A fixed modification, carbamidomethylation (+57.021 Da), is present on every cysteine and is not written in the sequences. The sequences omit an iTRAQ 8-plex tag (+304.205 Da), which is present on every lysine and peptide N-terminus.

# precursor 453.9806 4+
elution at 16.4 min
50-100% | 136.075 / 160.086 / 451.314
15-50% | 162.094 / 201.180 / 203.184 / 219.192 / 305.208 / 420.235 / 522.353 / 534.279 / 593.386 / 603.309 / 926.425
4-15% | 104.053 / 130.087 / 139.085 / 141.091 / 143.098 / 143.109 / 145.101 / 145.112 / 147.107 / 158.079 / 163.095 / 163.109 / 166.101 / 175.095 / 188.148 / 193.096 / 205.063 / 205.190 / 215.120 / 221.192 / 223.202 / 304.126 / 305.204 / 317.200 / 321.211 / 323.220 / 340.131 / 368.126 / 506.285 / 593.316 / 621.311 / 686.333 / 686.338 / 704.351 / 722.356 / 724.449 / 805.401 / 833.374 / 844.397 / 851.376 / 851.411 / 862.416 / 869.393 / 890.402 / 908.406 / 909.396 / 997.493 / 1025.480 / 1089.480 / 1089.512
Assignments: immonium Y at 136.075; y(1) at 451.314; b(1) at 420.235; y(2) at 522.353; b(2) at 534.279; b(6) at 926.425; y(3) at 593.386; cleaved tag at 305.208; b(3)-H2O at 603.309; b(3) at 621.311; b(4)-H2O at 704.351; internal M(+15.99)G at 205.063; b(6)-H2O at 908.406; b(4) at 722.356; b(6)-NH3 at 909.396; internal M(+15.99)GY at 368.126; b(7)-CH4SO at 1025.480; b(7) at 1089.480; b(5)-H2O at 851.376; b(6)-CH4SO at 862.416; a(3) at 593.316; a(2) at 506.285; b(5) at 869.393; immonium M at 104.053
Proposed sequence: DNSTM(+15.99)GYMAAK, very strong, 99%
PTMs: oxidation on M5; Molecular formula: C62[13C]14H125N19[15N]2O25S2; Theoretical neutral mass: 1811.9007 Da; Error: -4.1 ppm; Intensity explained: 51%; Bonds covered: 10 of 10; Protein: Heat shock protein HSP 90-alpha (Hsp90aa1, P07901); Position in protein: 622-632; Observed mass: 1811.893 Da; Order not fixed by the main ion series: none

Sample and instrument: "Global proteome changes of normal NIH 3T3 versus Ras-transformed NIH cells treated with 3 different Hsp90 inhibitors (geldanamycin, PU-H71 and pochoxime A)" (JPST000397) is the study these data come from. Source species: Mus musculus. Recorded for this sample: material: cultured fibroblast cells; time: 24 h treatment; medium: DMEM with 10% fetal bovine serum; mixed in run: normal NIH-3T3 and Ras-transformed NIH-3T3 cells treated with vehicle (DMSO), geldanamycin, PU-H71 or pochoxime A. Protein digestion was performed with trypsin. Instrument of acquisition: TripleTOF 5600.